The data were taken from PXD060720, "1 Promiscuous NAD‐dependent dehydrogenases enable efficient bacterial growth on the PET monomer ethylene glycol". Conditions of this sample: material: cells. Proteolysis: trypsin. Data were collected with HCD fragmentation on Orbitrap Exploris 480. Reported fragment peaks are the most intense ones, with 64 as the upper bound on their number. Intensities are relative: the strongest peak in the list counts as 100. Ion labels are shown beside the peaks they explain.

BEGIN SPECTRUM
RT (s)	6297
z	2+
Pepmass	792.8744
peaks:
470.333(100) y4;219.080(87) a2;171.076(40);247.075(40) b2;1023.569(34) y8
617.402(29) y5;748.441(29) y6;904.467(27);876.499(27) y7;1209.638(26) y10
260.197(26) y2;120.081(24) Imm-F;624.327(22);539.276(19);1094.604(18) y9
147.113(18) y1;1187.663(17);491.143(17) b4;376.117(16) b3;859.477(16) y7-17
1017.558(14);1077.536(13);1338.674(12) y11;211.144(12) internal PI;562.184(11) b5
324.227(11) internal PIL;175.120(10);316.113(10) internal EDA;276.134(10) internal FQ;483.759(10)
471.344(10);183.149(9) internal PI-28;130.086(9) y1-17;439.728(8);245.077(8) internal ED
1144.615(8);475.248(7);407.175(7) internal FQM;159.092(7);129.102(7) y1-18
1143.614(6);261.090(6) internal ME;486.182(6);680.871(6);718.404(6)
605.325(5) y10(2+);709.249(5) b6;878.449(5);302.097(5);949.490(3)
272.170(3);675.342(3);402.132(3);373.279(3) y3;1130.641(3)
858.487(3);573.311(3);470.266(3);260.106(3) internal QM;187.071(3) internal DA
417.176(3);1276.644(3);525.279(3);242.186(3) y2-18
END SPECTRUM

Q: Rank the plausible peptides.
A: DMEDAFQMFPILK (prob. 0.99)
Likely interfering peptide: THRPLSADAQIGLLGELWMLR, 3+, precursor 793.10. Ions: y1 175.120, y5 718.404, b8 878.449, y7 904.467, b9 949.490, y8 1017.558, b10 1077.536, y9 1130.641, y10 1187.663